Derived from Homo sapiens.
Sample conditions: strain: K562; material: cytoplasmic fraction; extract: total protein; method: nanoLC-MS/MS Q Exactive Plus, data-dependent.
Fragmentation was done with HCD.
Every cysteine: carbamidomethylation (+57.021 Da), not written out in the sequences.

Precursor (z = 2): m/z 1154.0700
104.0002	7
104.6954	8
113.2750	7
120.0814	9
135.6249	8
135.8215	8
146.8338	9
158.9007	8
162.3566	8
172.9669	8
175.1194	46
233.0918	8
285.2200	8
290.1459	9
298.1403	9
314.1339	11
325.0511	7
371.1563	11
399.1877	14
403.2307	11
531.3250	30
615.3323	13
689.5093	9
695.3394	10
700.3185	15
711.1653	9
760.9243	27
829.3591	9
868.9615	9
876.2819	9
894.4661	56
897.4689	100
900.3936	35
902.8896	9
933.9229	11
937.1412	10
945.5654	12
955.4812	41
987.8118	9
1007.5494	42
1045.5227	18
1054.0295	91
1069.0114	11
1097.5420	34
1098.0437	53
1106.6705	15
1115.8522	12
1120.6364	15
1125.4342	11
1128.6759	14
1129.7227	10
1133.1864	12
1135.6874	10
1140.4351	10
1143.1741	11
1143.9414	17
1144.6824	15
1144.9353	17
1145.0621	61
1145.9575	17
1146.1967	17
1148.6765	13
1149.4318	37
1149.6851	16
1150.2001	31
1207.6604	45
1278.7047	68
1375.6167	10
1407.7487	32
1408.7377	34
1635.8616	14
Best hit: (+42.01)-ASPTDGTDLEASLLSFEKLDR - very strong
Mods: acetylation on the N-terminus | Elemental formula: C99H159N25O38 | Monoisotopic mass: 2306.1278 Da | Precursor error: -1.0 ppm | Matched intensity: 59% | Backbone bonds with an ion: 18 of 20 | Precursor neutral mass: 2306.125 Da | Stretches of unproven order: S15-E17
Peaks accounted for:
y16 2+: 897.4689
y19 2+: 1054.0295
y11: 1278.7047
precursor-H2O 2+: 1145.0621
y7: 894.4661
y20 2+ M+1: 1098.0437
y1: 175.1194
y10: 1207.6604
y8: 1007.5494
b9: 900.3936
y20 2+: 1097.5420
y12: 1407.7487
y4: 531.3250
y13 2+: 760.9243
y19-NH3 2+: 1045.5227
y9: 1120.6364
b4: 399.1877
y14: 1635.8616
y3: 403.2307
internal PTDG: 371.1563
internal PTD: 314.1339
imm(F): 120.0814
b3: 298.1403
y2: 290.1459
y15 2+: 868.9615